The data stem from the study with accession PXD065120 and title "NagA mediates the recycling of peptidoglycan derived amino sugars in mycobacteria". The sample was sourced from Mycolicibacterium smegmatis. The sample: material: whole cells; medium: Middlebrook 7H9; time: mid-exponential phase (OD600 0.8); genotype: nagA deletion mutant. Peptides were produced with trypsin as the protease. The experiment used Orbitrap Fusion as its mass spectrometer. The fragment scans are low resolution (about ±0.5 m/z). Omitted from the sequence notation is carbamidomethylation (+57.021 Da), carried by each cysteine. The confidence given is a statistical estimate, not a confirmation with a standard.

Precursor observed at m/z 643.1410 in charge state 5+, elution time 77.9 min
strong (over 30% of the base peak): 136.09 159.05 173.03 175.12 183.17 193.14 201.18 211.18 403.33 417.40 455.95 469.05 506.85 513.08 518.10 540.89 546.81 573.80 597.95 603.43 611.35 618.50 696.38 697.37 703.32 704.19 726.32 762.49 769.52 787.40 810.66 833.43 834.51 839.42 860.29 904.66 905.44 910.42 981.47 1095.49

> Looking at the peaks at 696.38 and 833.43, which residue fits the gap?
A residue mass of 137.06, that of histidine (H), matches the observed gap of 137.05.

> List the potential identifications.
TDRLPLHPPAHWDTVAPLVNAAIDHEAVR, 99%

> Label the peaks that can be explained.
159.05: imm. W
175.12: y1
417.40: b7^2+
597.95: y17^3+ or y11^2+
611.35: y5
618.50: b11^2+
696.38: b6
697.37: b6 iso1
726.32: y6
833.43: b7
834.51: b7 iso1
839.42: y7
904.66: b16^2+
910.42: y8
981.47: y9
1095.49: y10

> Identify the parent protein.
Uncharacterized protein (MSMEI_3860, I7FNN4), residues 122 to 150; it is shared, with other genes numbering 1.

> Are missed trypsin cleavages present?
1: after R3.

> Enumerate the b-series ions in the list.
b6, b7, b11 and b16.

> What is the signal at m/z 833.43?
m/z: 833.43 | Ion: b7 | Description: the first 7 residues (TDRLPLH), charge 1+